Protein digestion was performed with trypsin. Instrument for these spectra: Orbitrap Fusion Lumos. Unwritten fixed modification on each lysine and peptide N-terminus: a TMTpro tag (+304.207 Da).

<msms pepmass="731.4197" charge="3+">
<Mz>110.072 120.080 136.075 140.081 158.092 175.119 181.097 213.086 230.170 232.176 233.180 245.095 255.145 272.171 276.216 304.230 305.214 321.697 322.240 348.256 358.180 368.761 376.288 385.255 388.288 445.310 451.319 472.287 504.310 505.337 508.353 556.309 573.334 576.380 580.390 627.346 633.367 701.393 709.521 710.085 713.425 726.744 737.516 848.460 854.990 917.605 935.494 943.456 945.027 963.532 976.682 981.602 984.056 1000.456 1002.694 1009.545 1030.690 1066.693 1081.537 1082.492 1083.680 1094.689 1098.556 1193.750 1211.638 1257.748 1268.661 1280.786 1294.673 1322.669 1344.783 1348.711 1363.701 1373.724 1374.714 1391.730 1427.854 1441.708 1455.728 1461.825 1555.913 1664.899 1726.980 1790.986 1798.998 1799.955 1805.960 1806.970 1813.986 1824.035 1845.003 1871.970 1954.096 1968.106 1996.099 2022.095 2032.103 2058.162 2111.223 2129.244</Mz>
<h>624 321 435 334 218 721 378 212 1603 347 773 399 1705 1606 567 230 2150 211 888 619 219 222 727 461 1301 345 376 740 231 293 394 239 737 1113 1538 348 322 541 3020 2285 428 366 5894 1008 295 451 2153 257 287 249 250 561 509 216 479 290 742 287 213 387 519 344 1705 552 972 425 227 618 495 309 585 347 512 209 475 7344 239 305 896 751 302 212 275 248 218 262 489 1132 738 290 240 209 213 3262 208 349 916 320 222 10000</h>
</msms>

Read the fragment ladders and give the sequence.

The precursor m/z of 731.4197 at charge 3+ translates to a neutral mass of 2191.237 Da.

y ions: C-terminus first, starting mass water plus a proton (19.018):
y1 175.119: +156.101 = R
y2 272.171: +97.052 = P
y3 385.255: +113.084 = L/I
y4 472.287: +87.032 = S
y5 573.334: +101.047 = T
y6 701.393: +128.059 = Q
y7 848.460: +147.067 = F
y8 935.494: +87.034 = S
y9 1098.556: +163.062 = Y
y10 1211.638: +113.082 = L/I
y12 1455.728: +244.090 = a gap that may be M(+15.99) + P (this step gives no order)
What remains between the final y ion and the whole peptide (MH+)? 736.52 = K(+304.21) with the terminal +304.21

b-ion series, N-terminus onward, starting at 1.007 (a proton):
b1 737.516: +736.509 = K(+304.21) with the terminal +304.21
b3 981.602: +244.086 = a gap that may be D + E, or M(+15.99) + P (this step gives no order)
b4 1094.689: +113.087 = L/I
b5 1257.748: +163.059 = Y
b6 1344.783: +87.035 = S

These steps get as far as K<244.086>LYSFQTSLPR, leaving the gaps open. Any L could be I.

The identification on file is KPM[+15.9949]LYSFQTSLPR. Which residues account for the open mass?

The gap of 244.086 is PM[+15.9949], calculated 244.088.
Total: 2191.232 Da calculated, 2191.237 Da from the precursor.

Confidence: 0.99
Fragment assignments:
175.119	y1 +R
272.171	y2 +P
385.255	y3 +L
472.287	y4 +S
573.334	y5 +T
701.393	y6 +Q
848.460	y7 +F
935.494	y8 +S
1098.556	y9 +Y
1211.638	y10 +L
1455.728	y12 +PM[+15.9949]
737.516	b1 +K
981.602	b3 +PM[+15.9949]
1094.689	b4 +L
1257.748	b5 +Y
1344.783	b6 +S
158.092	y1-NH3
255.145	y2-NH3
556.309	y5-NH3
1081.537	y9-NH3
1294.673	y11-CH4SO
1391.730	y12-CH4SO
917.605	b3-CH4SO
1030.690	b4-CH4SO
1193.750	b5-CH4SO
1280.786	b6-CH4SO
1427.854	b7-CH4SO
1555.913	b8-CH4SO
709.521	a1
1066.693	a4
710.085	precursor-CH4SO+++
358.180	internal PM[+15.9949]L
120.080	immonium F
136.075	immonium Y
305.214	whole tag